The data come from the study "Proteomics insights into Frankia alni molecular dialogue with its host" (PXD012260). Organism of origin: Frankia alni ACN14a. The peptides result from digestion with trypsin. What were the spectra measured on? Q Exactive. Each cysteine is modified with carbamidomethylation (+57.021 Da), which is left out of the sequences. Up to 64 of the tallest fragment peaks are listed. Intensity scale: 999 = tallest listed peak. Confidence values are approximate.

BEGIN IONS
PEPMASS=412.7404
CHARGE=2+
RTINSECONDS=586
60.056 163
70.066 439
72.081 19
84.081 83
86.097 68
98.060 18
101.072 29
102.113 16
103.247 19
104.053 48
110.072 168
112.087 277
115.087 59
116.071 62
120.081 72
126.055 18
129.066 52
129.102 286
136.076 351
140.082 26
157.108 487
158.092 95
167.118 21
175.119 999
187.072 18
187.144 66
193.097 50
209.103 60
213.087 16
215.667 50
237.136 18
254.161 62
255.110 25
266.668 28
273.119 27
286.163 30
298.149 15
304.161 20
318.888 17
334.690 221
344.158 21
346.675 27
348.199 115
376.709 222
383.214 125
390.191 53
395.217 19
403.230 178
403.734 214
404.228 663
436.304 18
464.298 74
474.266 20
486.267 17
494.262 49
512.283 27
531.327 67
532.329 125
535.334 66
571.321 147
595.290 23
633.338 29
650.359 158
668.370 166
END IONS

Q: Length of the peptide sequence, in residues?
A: The peptide has 7 residues.

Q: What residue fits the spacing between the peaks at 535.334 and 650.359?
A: Delta = 115.025; match: aspartate (D) (residue mass 115.027).

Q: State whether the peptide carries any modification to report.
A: No modifications to list.

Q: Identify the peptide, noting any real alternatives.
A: RPPIADR
Match confidence: high, 99%

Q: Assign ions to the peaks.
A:
mz,ion
175.119,y1
404.228,precursor-NH3++
157.108,y1-H2O
70.066,immonium P
112.087,immonium R-NH3
334.690,y6++
403.734,precursor-H2O++
668.370,y6
650.359,b6
571.321,y5
158.092,y1-NH3
464.298,b4
86.097,immonium L/I
535.334,b5
254.161,b2
494.262,internal PPIAD
286.163,y5++
633.338,b6-NH3
273.119,y2-NH3
344.158,y3-NH3
474.266,y4
237.136,b2-NH3
187.072,internal AD
436.304,a4

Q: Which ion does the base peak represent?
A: What appears at m/z 175.119 is y1, namely the last residue (R), charge 1+.

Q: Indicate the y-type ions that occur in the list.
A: y1, y4, y5 and y6.

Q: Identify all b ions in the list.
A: b2, b4, b5 and b6.

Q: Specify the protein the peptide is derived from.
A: Uncharacterized protein (FRAAL1383, Q0RQY1), residues 74 to 80.